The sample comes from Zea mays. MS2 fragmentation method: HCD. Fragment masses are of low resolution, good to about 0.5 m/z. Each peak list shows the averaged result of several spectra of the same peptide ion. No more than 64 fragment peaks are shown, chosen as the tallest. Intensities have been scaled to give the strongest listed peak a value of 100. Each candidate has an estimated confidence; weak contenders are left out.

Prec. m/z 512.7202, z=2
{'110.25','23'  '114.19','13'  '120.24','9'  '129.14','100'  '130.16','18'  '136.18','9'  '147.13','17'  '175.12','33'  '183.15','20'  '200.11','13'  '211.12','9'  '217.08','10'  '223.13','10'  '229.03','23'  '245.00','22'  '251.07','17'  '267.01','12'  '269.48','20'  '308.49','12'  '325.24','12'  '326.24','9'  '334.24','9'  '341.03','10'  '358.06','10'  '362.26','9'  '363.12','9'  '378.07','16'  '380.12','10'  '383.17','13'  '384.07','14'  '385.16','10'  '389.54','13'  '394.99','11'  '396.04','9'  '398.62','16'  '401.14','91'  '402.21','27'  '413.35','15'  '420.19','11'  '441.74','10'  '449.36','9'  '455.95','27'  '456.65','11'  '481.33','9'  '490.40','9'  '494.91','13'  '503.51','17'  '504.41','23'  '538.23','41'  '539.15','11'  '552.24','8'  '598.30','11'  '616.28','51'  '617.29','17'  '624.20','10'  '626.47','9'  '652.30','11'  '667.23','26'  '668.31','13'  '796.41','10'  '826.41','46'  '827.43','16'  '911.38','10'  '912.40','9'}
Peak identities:
- y1, 175.12
- y3, 401.14
- y4, 538.23
- y5, 667.23
- y5^2, 334.24
- y6, 796.41
- y6^2, 398.62
- y7, 911.38
- b2, 229.03
- b3, 358.06
- b5, 624.20
- y3-H2O, 383.17
- b2-H2O, 211.12
- y3 M+1, 402.21
- y4 M+1, 539.15
- y5 M+1, 668.31
Peptide call: [+42.0106]-ADEEHPER
How sure: 99%
Chemical formula: C41H61N13O18
Intensity explained: 31%
Bond coverage: 6 of 7